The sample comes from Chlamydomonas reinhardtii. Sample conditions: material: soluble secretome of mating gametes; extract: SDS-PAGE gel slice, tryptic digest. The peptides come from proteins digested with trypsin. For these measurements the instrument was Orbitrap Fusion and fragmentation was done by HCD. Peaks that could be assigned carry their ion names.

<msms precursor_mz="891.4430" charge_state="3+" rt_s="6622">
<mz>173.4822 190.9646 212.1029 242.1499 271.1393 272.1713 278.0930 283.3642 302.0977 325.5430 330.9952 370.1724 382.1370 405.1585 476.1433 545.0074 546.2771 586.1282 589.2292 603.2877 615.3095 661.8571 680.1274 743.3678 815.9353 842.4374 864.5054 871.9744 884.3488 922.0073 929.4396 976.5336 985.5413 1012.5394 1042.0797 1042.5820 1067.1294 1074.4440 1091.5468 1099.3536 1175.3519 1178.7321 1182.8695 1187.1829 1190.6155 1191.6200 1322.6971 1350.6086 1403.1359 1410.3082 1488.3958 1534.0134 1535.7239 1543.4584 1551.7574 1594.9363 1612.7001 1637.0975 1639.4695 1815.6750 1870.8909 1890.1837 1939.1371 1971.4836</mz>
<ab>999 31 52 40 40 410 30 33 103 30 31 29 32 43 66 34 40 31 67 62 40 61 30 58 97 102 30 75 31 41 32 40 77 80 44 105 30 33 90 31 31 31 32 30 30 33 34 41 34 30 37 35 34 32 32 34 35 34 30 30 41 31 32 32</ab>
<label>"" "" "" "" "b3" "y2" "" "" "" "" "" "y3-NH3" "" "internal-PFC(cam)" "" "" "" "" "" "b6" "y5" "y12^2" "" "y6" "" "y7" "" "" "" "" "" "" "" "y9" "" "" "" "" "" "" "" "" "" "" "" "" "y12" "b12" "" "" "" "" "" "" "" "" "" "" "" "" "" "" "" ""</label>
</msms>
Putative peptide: AQAANFPFC(cam)TIEPNVGIVQVEDPR
Certainty: good
Close rivals: none close
Modifications: carbamidomethylation on C9; Chemical formula: C118H182N32O37S; Theoretical neutral mass: 2671.3064 Da; Precursor error: +0.3 ppm; Residues the ladder does not order: A1-A3, A4-F6, P7-E12, P13-V15, G16-I17, V20-D22, P23-R24